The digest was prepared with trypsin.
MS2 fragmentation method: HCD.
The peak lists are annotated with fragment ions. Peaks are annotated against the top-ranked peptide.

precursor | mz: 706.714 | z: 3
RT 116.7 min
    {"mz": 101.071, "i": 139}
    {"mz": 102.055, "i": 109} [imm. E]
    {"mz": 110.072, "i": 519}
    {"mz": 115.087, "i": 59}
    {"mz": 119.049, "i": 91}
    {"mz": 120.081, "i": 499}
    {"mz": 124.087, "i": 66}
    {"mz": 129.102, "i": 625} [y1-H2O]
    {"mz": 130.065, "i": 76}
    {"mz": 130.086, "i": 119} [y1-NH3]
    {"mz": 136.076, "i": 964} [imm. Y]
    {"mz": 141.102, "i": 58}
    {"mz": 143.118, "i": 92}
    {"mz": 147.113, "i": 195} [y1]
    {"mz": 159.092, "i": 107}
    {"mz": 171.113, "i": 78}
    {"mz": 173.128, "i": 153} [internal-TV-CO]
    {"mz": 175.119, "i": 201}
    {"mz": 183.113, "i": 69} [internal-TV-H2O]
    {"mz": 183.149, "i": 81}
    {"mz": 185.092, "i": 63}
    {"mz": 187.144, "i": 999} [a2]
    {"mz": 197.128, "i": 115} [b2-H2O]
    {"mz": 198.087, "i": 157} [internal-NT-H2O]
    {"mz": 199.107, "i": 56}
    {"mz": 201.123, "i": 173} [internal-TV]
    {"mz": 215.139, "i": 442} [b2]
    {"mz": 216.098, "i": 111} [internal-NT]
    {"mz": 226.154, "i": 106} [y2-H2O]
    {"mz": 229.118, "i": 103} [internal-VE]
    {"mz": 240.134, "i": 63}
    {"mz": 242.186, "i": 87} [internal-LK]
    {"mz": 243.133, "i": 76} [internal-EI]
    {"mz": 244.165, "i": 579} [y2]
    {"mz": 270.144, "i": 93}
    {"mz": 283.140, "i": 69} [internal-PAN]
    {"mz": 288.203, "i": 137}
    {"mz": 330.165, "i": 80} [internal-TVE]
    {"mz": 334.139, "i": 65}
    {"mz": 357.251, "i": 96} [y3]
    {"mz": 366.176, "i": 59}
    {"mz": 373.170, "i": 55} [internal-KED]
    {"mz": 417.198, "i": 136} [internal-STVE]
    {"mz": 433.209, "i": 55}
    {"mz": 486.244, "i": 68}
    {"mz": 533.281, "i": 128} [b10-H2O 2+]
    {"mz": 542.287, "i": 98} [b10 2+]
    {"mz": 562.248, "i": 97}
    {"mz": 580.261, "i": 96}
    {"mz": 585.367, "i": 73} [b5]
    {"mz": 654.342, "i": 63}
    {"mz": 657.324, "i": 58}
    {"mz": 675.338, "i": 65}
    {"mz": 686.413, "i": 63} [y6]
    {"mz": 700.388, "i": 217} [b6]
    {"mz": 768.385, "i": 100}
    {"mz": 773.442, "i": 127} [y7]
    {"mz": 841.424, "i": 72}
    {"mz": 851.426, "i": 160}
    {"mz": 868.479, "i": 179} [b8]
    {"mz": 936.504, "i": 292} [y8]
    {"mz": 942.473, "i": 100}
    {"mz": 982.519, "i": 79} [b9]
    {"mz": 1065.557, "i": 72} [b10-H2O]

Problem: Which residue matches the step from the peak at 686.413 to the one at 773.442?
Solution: The separation is 87.029, consistent with serine (S) at residue mass 87.032.

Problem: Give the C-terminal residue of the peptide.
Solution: That is lysine (K).

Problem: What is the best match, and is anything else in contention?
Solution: TILKEDPANTVYSTVEIPK (0.99)

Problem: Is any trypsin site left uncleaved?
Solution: 1, C-terminal to K4.

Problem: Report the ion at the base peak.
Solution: m/z 187.144 is a2: the first 2 residues (TI), charge 1+, minus CO.